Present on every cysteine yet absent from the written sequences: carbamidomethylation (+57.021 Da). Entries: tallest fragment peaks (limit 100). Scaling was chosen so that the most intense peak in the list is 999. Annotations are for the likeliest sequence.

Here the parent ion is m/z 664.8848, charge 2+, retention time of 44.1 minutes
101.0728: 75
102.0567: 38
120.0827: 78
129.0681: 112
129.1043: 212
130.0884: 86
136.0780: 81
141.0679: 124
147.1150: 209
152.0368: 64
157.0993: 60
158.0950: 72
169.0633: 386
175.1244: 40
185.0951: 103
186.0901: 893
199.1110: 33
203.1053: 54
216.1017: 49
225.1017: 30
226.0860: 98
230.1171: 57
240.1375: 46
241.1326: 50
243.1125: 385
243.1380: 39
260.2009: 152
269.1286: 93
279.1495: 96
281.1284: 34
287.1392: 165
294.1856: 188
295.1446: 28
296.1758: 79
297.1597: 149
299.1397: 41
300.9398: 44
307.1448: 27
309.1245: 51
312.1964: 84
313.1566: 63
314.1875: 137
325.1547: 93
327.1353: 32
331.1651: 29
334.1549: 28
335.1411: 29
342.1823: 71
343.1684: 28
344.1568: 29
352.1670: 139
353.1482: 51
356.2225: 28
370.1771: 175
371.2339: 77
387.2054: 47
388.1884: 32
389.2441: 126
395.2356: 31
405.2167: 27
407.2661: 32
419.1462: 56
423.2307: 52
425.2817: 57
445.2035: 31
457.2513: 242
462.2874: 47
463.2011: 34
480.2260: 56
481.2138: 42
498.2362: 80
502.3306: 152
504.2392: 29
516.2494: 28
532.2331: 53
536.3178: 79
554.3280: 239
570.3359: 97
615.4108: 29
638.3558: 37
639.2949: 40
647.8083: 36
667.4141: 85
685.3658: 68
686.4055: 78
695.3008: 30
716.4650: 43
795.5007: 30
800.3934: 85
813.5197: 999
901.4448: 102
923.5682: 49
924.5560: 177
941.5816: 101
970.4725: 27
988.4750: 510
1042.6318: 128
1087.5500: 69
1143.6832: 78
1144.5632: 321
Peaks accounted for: y1 +K = 147.1150, y2 +I = 260.2009, y3 +E = 389.2441, y4 +I = 502.3306, y5 +I = 615.4108, y6 +T = 716.4650, y7 +P = 813.5197, y7 2+ = 407.2661, y8 +Q = 941.5816, y9 +T = 1042.6318, y10 +T = 1143.6832, b2 +AN = 186.0901, b3 +T = 287.1392, b4 +T = 388.1884, b5 +Q = 516.2494, y1-H2O = 129.1043, y1-NH3 = 130.0884, y3-H2O = 371.2339, y8-H2O = 923.5682, y8-NH3 = 924.5560, y8-H2O 2+ = 462.2874, b2-NH3 = 169.0633, b3-H2O = 269.1286, b4-H2O = 370.1771, b5-H2O = 498.2362, a2 = 158.0950, internal TT-H2O = 185.0951, internal PT = 199.1110, internal TT = 203.1053, internal NT = 216.1017, internal TQ = 230.1171, internal IE = 243.1380, internal PTI = 312.1964, internal TTQ-H2O = 313.1566, internal TTQ = 331.1651, internal IIE = 356.2225, internal PTII = 425.2817, internal PTIIE = 554.3280, internal PTIIEI = 667.4141, Q immonium = 101.0728, E immonium = 102.0567
Sequence: ANTTQPTIIEIK
P(correct): 99%
PTMs: none | Elemental formula: C58H101N15O20 | Mass error: +15.3 ppm | Share of listed intensity explained: 54% | Backbone bonds with an ion: 10 of 11 | Protein: Transketolase (tkt, A0A1D2K664) | Position in protein: 235-246 | Taxon: Brochothrix thermosphacta | Neutral mass: 1327.755 Da | Order not shown by the fragments: A1-N2
Another precursor seems to contribute: GQGVSTDDIYFK, charge 2, m/z 665.33; its peaks: b3 = 243.1125, y2 = 294.1856, b4 = 342.1823, y3 = 457.2513, y4 = 570.3359, y5 = 685.3658, y6 = 800.3934, y7 = 901.4448, y8 = 988.4750, y9 = 1087.5500, y10 = 1144.5632

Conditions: The sample: material: bacterial cells; medium: meat simulation medium; time: exponential growth phase. Enzyme used for proteolysis: trypsin. Spectra were acquired by HCD fragmentation; the instrument was Q Exactive HF-X.